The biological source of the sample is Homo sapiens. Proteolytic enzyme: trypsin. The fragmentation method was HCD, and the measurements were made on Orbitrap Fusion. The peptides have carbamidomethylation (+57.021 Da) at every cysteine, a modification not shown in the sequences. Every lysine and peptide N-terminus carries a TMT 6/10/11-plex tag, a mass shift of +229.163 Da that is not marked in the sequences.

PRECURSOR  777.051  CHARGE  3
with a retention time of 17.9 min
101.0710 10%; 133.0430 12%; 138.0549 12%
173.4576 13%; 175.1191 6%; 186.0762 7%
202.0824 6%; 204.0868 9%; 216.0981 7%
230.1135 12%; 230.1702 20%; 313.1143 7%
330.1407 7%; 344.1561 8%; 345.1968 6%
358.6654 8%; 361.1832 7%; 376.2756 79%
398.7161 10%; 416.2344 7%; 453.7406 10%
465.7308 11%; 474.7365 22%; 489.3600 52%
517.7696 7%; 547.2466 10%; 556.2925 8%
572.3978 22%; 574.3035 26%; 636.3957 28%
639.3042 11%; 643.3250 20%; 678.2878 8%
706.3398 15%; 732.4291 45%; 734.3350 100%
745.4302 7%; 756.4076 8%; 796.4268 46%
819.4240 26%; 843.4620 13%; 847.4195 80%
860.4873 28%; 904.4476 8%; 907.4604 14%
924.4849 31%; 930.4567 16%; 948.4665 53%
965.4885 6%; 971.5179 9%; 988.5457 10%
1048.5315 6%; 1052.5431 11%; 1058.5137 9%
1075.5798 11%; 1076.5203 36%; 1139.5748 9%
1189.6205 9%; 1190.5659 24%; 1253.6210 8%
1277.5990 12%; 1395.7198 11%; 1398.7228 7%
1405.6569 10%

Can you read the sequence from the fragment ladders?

The precursor ion at m/z 777.051 carries charge 3+, so its neutral mass is 2328.131 Da.

y series, read from the C-terminus, starting from water plus a proton (19.018):
y1 376.2756: +357.2578 = K(+229.16)
y2 489.3600: +113.0844 = L/I
y3 636.3957: +147.0357 = M(+15.99)
y4 796.4268: +160.0311 = C(+57.02)
y5 924.4849: +128.0581 = Q
y6 1052.5431: +128.0582 = Q
y7 1139.5748: +87.0317 = S
y8 1253.6210: +114.0462 = N
From the end of the y ladder to the whole peptide (MH+): 1075.52 = an unassigned stretch

b ions, from the N-terminus, starting at a proton (1.007):
b? 416.2344: +415.2271 = perhaps W, or A + D, or E + G, after taking off the terminal +229.16 (order unknown)
b? 574.3035: +158.0691 = perhaps A + S, or G + T (order unknown)
b? 734.3350: +160.0315 = C(+57.02)
b? 847.4195: +113.0845 = L/I
b? 948.4665: +101.0470 = T
b? 1076.5203: +128.0538 = Q
b? 1190.5659: +114.0456 = N
b? 1277.5990: +87.0331 = S
b? 1405.6569: +128.0579 = Q

Together the steps give [415.2271 Da][158.0691 Da]CLTQNSQQCM[+15.9949]LK, with each open stretch written as its mass. Mass does not tell L from I, so L stands for either.

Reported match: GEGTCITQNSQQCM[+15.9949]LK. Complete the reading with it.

- [+229.1629]-GE: calculated 415.227, observed 415.2271
- GT: calculated 158.069, observed 158.0691
The whole peptide comes to 2328.128 Da, against 2328.131 measured.

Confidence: near certain, 99%
Peak annotations: 101.0710 -> Q immonium, 133.0430 -> C(cam) immonium, 202.0824 -> NS internal, 216.0981 -> SQ internal, 230.1135 -> TQ internal, 230.1702 -> intact tag, 330.1407 -> QNS internal, 344.1561 -> TQN internal, 376.2756 -> y1+, 398.7161 -> y4++, 416.2344 -> b2+, 489.3600 -> y2+, 556.2925 -> b4-H2O+, 572.3978 -> y3-CH4SO+, 574.3035 -> b4+, 636.3957 -> y3+, 706.3398 -> a5+, 732.4291 -> y4-CH4SO+, 734.3350 -> b5+, 796.4268 -> y4+, 819.4240 -> a6+, 847.4195 -> b6+, 860.4873 -> y5-CH4SO+, 907.4604 -> y5-NH3+, 924.4849 -> y5+, 930.4567 -> b7-H2O+, 948.4665 -> b7+, 988.5457 -> y6-CH4SO+, 1048.5315 -> a8+, 1052.5431 -> y6+, 1058.5137 -> b8-H2O+, 1075.5798 -> y7-CH4SO+, 1076.5203 -> b8+, 1139.5748 -> y7+, 1189.6205 -> y8-CH4SO+, 1190.5659 -> b9+, 1253.6210 -> y8+, 1277.5990 -> b10+, 1405.6569 -> b11+